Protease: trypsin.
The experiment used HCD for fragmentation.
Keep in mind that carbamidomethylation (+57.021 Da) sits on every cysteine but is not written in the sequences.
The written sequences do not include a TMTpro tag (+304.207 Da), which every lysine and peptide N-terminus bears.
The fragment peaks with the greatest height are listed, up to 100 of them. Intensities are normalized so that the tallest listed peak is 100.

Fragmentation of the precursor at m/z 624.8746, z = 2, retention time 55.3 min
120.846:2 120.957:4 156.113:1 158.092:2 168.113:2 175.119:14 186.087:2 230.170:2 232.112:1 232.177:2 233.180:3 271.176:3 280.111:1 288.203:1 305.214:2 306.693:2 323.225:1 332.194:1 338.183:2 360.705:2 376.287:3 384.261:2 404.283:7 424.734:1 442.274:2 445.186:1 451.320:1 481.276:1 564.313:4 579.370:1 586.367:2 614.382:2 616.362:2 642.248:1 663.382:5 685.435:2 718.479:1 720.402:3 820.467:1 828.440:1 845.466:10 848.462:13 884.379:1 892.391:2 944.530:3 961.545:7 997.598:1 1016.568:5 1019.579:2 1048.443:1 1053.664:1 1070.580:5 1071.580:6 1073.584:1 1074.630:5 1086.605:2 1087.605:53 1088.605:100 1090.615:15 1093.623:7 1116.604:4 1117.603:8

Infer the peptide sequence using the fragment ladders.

Precursor record: m/z 624.8746 | charge 2+ | neutral mass 1247.735 Da.

y series | from C-terminus | start H2O + H+ (19.018):
y1 175.119: +156.101 = R
y2 288.203: +113.084 = L/I
y 586.367: +298.164 = an unresolved gap
y 685.435: +99.068 = V
y 845.466: +160.031 = C(+57.02)
Between the last y ion and the whole peptide (MH+): 403.28 = V with the terminal +304.21

The b ladder begins at 1.007 (a proton) and is read from the N-terminus:
b1 404.283: +403.276 = V with the terminal +304.21
b2 564.313: +160.030 = C(+57.02)
b3 663.382: +99.069 = V
b4 720.402: +57.020 = G
b5 848.462: +128.060 = Q
b6 961.545: +113.083 = L/I
b7 1074.630: +113.085 = L/I
From the end of the b ladder to the whole peptide (MH+, less water): 156.10 = R

The matched sequence, VCVGQILR, has a theoretical mass of 1247.734 Da. The steps do not tell L from I, so the letters chosen there are not shown by the ladders.

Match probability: 99%
Marked peaks: 175.119 -> y1 | 848.462 -> b5 | 845.466 -> y7 | 404.283 -> b1 | 961.545 -> b6 | 663.382 -> b3 | 1074.630 -> b7 | 564.313 -> b2 | 271.176 -> y2-NH3 | 720.402 -> b4 | 376.287 -> a1 | 586.367 -> y5 | 158.092 -> y1-NH3 | 305.214 -> intact tag | 685.435 -> y6 | 384.261 -> y3-NH3 | 616.362 -> parent-NH3(2+) | 820.467 -> a5 | 288.203 -> y2 | 828.440 -> y7-NH3 | 445.186 -> internal-CVGQ